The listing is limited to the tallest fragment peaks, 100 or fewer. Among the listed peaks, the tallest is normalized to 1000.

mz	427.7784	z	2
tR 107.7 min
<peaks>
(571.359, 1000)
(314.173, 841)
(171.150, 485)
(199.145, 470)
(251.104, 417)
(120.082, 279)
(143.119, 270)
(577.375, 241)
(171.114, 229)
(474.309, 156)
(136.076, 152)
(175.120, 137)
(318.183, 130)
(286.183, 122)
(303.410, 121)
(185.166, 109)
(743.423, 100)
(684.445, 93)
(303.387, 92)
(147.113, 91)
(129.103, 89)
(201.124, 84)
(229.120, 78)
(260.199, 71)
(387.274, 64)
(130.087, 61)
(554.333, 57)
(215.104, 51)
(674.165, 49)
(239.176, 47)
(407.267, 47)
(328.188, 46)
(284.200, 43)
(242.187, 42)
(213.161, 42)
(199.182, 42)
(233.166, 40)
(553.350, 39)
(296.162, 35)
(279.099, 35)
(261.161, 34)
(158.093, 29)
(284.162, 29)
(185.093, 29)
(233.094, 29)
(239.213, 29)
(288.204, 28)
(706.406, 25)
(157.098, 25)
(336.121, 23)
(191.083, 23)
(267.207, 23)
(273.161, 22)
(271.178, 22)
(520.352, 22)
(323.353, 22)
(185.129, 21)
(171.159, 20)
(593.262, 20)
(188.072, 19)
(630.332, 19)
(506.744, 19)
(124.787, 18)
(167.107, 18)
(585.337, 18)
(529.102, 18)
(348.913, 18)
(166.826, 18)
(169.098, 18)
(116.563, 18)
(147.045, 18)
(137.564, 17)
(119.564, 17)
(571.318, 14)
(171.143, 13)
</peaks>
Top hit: GLLPSVLR
Conf.: firm
Modifications: none
Chemical formula: C39H71N11O10
Calculated monoisotopic mass: 853.5385 Da
Bonds covered: 6 of 7
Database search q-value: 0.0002
Identified fragments:
175.120 y1
288.204 y2
387.274 y3
474.309 y4
571.359 y5
286.183 y5²⁺
684.445 y6
171.114 b2
284.200 b3
158.093 y1-NH3
271.178 y2-NH3
553.350 y5-H2O
554.333 y5-NH3
143.119 a2
284.162 int(PSV)

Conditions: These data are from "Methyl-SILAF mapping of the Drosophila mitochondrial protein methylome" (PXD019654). Organism(s): Drosophila melanogaster. Digested with trypsin. The technique used to fragment the peptides was HCD.